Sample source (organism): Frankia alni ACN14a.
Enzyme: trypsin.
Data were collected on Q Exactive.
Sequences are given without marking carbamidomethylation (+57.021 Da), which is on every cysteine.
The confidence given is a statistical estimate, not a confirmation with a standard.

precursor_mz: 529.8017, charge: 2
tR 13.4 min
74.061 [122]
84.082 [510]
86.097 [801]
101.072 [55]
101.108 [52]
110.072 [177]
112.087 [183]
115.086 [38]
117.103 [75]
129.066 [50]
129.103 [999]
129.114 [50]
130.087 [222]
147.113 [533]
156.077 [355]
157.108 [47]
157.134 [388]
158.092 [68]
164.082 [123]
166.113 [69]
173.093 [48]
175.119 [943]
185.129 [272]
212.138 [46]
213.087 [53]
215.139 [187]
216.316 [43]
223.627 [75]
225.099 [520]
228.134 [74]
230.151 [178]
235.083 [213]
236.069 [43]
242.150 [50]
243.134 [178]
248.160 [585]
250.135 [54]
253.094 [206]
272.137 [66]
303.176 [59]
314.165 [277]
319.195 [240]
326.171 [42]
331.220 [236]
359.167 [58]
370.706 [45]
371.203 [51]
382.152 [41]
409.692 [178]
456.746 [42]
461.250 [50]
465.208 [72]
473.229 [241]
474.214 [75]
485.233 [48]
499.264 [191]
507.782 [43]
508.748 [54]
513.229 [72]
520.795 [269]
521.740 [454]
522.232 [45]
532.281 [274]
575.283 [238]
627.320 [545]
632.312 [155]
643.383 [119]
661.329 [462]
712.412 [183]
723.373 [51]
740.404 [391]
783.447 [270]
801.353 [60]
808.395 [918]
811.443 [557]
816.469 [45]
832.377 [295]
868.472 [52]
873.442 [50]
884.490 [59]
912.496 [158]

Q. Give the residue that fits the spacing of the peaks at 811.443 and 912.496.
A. gap=101.053; residue=threonine (T); residue mass=101.048

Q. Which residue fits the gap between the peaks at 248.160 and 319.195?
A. The spacing comes out at 71.035. That corresponds to alanine (A), residue mass 71.037.

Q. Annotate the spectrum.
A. 147.113: y1 +K; 248.160: y2 +T; 319.195: y3 +A; 272.137: b2 +RD; 499.264: b4 +QV; 250.135: b4(2+); 627.320: b5 +Q; 314.165: b5(2+); 740.404: b6 +L; 370.706: b6(2+); 811.443: b7 +A; 912.496: b8 +T; 456.746: b8(2+); 129.103: y1-H2O; 130.087: y1-NH3; 230.151: y2-H2O; 884.490: y8-H2O; 723.373: b6-NH3; 129.114: a1; 712.412: a6; 783.447: a7; 520.795: precursor-H2O(2+); 74.061: imm(T); 84.082: imm(K-NH3); 86.097: imm(L/I); 101.072: imm(Q); 101.108: imm(K); 112.087: imm(R-NH3)

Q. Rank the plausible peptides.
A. RDQVQLATK - 0.99